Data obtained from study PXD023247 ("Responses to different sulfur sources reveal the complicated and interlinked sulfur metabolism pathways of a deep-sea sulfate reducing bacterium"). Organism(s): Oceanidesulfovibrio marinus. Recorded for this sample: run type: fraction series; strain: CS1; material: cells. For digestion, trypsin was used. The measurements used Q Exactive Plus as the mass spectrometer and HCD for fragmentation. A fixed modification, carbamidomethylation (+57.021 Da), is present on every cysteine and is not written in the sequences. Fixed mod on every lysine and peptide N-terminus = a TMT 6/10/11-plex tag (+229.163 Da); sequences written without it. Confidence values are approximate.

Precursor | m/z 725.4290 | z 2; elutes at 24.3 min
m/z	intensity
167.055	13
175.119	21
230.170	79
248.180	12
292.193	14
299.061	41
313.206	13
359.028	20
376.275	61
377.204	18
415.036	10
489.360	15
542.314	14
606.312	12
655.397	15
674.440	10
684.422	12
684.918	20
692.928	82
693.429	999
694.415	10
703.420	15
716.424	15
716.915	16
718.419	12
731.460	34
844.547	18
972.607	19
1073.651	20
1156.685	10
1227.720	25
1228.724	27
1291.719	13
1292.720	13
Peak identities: [(376.275, "y1"), (489.360, "y2"), (674.440, "y4"), (731.460, "y5"), (844.547, "y6"), (972.607, "y7"), (1073.651, "y8"), (377.204, "b1"), (606.312, "b3"), (542.314, "b3-CH4SO"), (655.397, "b4-CH4SO"), (693.429, "precursor-CH4SO++"), (716.424, "precursor-H2O++"), (716.915, "precursor-NH3++"), (230.170, "tag ion")]
Peptide call: M[+15.9949]TQLGGQIK
Est. probability: 90%
Backbone bonds with an ion: 7 of 8
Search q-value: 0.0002
Residues whose order the peaks leave open: G6-Q7